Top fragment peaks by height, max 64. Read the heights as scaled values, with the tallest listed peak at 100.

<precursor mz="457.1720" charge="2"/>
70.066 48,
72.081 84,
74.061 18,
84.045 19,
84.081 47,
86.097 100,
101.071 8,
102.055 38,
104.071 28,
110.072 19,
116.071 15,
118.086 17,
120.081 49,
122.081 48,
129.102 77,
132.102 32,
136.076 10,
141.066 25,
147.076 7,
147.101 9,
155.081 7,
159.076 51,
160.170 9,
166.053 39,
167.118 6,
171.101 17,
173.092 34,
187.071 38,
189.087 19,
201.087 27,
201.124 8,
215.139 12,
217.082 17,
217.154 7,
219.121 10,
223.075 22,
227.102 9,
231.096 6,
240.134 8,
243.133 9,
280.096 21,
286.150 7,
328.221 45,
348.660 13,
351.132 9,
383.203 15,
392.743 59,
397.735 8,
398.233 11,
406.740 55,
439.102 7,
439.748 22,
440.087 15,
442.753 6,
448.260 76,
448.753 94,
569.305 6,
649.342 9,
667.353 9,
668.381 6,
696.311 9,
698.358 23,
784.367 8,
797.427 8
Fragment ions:
166.053  y1 +M[Oxidation]
223.075  y2 +G
280.096  y3 +G
351.132  y4 +A
187.071  b2 +GE
159.076  a2
84.045  imm. E-H2O
102.055  imm. E
120.081  imm. F
Peptide: GEFDNAGGM[Oxidation] (90%)
Modified residues: oxidation on M9
Precursor error: +1.2 ppm
Explained intensity: 18%
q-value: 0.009
Organism: Homo sapiens
Measured neutral mass: 912.329 Da

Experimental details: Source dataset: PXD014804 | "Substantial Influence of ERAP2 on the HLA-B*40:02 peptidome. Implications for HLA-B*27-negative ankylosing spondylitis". The material is from Homo sapiens. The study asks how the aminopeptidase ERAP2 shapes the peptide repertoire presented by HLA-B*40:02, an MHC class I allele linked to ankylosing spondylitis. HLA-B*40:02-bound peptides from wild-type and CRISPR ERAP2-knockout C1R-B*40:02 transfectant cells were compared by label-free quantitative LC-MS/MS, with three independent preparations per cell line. HLA class I peptides immunopurified from 1x10^9 cells with W6/32 antibody, eluted with 1% TFA, 5 kDa filtered; Reprosil C18-Aqua capillary column, 180 min 7-40% acetonitrile gradient, Q Exactive Plus data-dependent MS/MS. Experimental condition: strain: HMy2.C1R transfected with HLA-B*40:02; material: B lymphoblastoid cells; extract: HLA class I-bound peptides (W6/32 immunoaffinity, acid elution). Protease: none. MS2 fragmentation method: HCD.